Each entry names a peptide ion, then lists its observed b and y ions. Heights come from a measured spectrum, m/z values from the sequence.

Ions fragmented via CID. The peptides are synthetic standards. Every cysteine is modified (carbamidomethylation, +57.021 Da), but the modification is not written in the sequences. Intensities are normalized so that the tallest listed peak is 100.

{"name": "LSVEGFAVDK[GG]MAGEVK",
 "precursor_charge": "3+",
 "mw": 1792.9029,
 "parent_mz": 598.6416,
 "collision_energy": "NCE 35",
 "peak_list": {"201.123": [8, "b2"], "246.181": [5, "y2"], "375.224": [2, "y3"], "429.234": [5, "b4"], "432.245": [6, "y4"], "438.734": [5, "y7++"], "486.256": [1, "b5"], "496.247": [10, "y8++"], "503.282": [11, "y5"], "545.782": [9, "y9++"], "580.801": [13, "b10++"], "581.300": [14, "y10++"], "633.324": [2, "b6"], "634.323": [7, "y6"], "646.321": [1, "b11++"], "654.834": [5, "y11++"], "683.345": [62, "y12++"], "704.361": [3, "b7"], "710.350": [2, "b13++"], "747.867": [41, "y13++"], "774.872": [4, "b14++"], "797.401": [100, "y14++"], "803.430": [2, "b8"], "824.406": [3, "b15++"], "840.917": [38, "y15++"], "876.461": [2, "y7"], "918.457": [1, "b9"], "991.488": [4, "y8"], "1090.556": [1, "y9"], "1161.593": [1, "y10"]}}

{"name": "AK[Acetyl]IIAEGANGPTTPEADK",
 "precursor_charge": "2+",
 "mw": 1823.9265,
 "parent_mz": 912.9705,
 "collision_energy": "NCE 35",
 "peak_list": {"333.177": [7, "y3"], "355.234": [14, "b3"], "458.225": [1, "y9++"], "462.219": [2, "y4"], "468.318": [12, "b4"], "484.264": [1, "b10++"], "539.355": [9, "b5"], "559.272": [100, "y5"], "579.275": [4, "y12++"], "643.797": [1, "y13++"], "660.320": [14, "y6"], "668.398": [23, "b6"], "679.315": [2, "y14++"], "682.364": [1, "b14++"], "725.419": [13, "b7"], "746.886": [6, "b15++"], "761.368": [2, "y7"], "782.404": [3, "b16++"], "792.399": [2, "y16++"], "796.456": [25, "b8"], "839.918": [2, "b17++"], "858.420": [28, "y8"], "877.452": [8, "y17++"], "967.521": [19, "b10"], "1029.485": [36, "y10"], "1064.573": [1, "b11"], "1100.522": [10, "y11"], "1157.543": [42, "y12"], "1165.621": [10, "b12"], "1266.669": [50, "b13"], "1286.586": [23, "y13"], "1357.623": [30, "y14"], "1470.707": [13, "y15"], "1492.764": [7, "b15"], "1563.801": [5, "b16"], "1583.791": [6, "y16"], "1678.828": [5, "b17"]}}

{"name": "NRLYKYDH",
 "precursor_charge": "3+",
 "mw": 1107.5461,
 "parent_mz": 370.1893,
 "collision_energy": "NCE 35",
 "peak_list": {"136.055": [33, "y2++"], "156.077": [43, "y1"], "217.587": [10, "y3++"], "271.104": [33, "y2"], "274.153": [6, "b4++"], "281.635": [15, "y4++"], "338.200": [4, "b5++"], "363.166": [5, "y5++"], "384.235": [52, "b3"], "419.732": [16, "b6++"], "434.167": [93, "y3"], "477.246": [38, "b7++"], "497.759": [7, "y7++"], "547.299": [100, "b4"], "562.262": [28, "y4"], "675.394": [10, "b5"], "725.325": [3, "y5"]}}

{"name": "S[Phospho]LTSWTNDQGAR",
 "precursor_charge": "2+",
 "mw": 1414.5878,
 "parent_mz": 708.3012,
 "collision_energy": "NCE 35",
 "peak_list": {"246.156": [1, "y2"], "281.090": [4, "b2"], "303.178": [6, "y3"], "382.137": [9, "b3"], "431.236": [7, "y4"], "469.169": [2, "b4"], "474.220": [1, "y8++"], "517.736": [1, "y9++"], "546.263": [6, "y5"], "568.260": [19, "y10++"], "655.249": [6, "b5"], "660.306": [100, "y6"], "756.296": [1, "b6"], "761.354": [43, "y7"], "870.339": [2, "b7"], "947.433": [20, "y8"], "985.366": [3, "b8"], "1034.465": [24, "y9"], "1113.425": [1, "b9"], "1135.513": [4, "y10"], "1241.483": [1, "b11"]}}

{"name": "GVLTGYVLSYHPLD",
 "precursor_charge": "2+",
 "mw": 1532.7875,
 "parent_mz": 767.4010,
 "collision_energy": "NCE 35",
 "peak_list": {"270.181": [2, "b3"], "344.182": [11, "y3"], "371.229": [4, "b4"], "428.250": [2, "b5"], "472.248": [1, "y8++"], "481.241": [13, "y4"], "553.779": [1, "y9++"], "582.290": [2, "y10++"], "591.314": [8, "b6"], "595.814": [4, "b11++"], "632.814": [8, "y11++"], "644.304": [19, "y5"], "689.356": [21, "y12++"], "690.382": [24, "b7"], "700.882": [6, "b13++"], "731.336": [100, "y6"], "738.890": [9, "y13++"], "803.466": [49, "b8"], "844.420": [25, "y7"], "890.498": [12, "b9"], "943.488": [16, "y8"], "1053.562": [9, "b10"], "1106.552": [8, "y9"], "1163.573": [13, "y10"], "1190.620": [19, "b11"], "1264.621": [8, "y11"], "1287.673": [1, "b12"]}}

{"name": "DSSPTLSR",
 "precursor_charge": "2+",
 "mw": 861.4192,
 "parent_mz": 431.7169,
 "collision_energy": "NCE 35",
 "peak_list": {"175.119": [22, "y1"], "203.066": [15, "b2"], "262.151": [11, "y2"], "287.171": [60, "y5++"], "290.098": [13, "b3"], "330.687": [36, "y6++"], "374.203": [5, "y7++"], "375.235": [5, "y3"], "387.151": [4, "b4"], "476.283": [5, "y4"], "573.336": [100, "y5"], "601.283": [5, "b6"], "660.367": [44, "y6"], "688.315": [4, "b7"]}}

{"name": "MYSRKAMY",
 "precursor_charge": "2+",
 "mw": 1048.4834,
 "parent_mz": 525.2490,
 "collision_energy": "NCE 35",
 "peak_list": {"182.081": [42, "y1"], "434.712": [100, "b7++"], "459.729": [17, "y7++"], "737.376": [17, "b6"], "755.387": [17, "y6"], "868.417": [92, "b7"]}}

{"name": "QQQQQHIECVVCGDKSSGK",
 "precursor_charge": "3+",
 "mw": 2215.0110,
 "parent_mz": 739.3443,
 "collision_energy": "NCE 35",
 "peak_list": {"257.124": [5, "b2"], "291.166": [5, "y3"], "378.198": [16, "y4"], "385.183": [4, "b3"], "419.690": [18, "y8++"], "446.225": [2, "b7++"], "469.224": [22, "y9++"], "506.293": [47, "y5"], "510.746": [11, "b8++"], "513.242": [4, "b4"], "518.758": [9, "y10++"], "590.762": [5, "b9++"], "598.774": [24, "y11++"], "621.320": [5, "y6"], "640.296": [7, "b10++"], "641.300": [4, "b5"], "663.295": [24, "y12++"], "678.342": [47, "y7"], "689.830": [7, "b11++"], "719.837": [25, "y13++"], "788.366": [53, "y14++"], "838.372": [100, "y8"], "852.396": [29, "y15++"], "855.870": [9, "b14++"], "916.425": [25, "y16++"], "919.917": [9, "b15++"], "937.441": [55, "y9"], "963.433": [4, "b16++"], "980.454": [33, "y17++"], "1020.486": [4, "b8"], "1035.460": [25, "b18++"], "1036.509": [31, "y10"], "1044.484": [4, "y18++"], "1196.540": [13, "y11"], "1325.582": [9, "y12"]}}

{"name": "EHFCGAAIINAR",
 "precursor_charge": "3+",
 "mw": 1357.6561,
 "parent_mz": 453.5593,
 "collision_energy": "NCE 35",
 "peak_list": {"237.145": [8, "y4++"], "246.156": [4, "y2"], "293.687": [17, "y5++"], "329.206": [9, "y6++"], "351.637": [9, "b6++"], "360.199": [36, "y3"], "364.724": [1, "y7++"], "387.155": [18, "b7++"], "393.235": [1, "y8++"], "443.697": [100, "b8++"], "473.283": [73, "y4"], "500.239": [26, "b9++"], "557.261": [4, "b10++"], "586.367": [12, "y5"], "592.779": [4, "b11++"], "657.404": [6, "y6"], "702.266": [5, "b6"], "773.304": [24, "b7"], "886.388": [9, "b8"]}}

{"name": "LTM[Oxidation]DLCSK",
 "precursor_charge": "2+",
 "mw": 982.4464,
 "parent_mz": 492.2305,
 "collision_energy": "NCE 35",
 "peak_list": {"215.139": [20, "b2"], "234.145": [11, "y2"], "362.174": [6, "b3"], "385.165": [23, "y6++"], "394.175": [15, "y3"], "435.688": [48, "y7++"], "477.201": [7, "b4"], "507.260": [12, "y4"], "590.285": [5, "b5"], "622.286": [32, "y5"], "750.316": [3, "b6"], "769.322": [100, "y6"], "837.348": [2, "b7"], "870.370": [17, "y7"]}}

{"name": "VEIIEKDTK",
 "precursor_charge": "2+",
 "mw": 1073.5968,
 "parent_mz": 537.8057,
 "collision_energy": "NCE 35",
 "peak_list": {"229.118": [15, "b2"], "248.160": [47, "y2"], "342.202": [8, "b3"], "363.187": [2, "y3"], "423.750": [27, "y7++"], "455.286": [2, "b4"], "488.271": [7, "y8++"], "491.282": [6, "y4"], "584.329": [3, "b5"], "620.325": [12, "y5"], "712.424": [2, "b6"], "733.409": [18, "y6"], "827.451": [100, "b7"], "846.493": [26, "y7"], "928.499": [2, "b8"]}}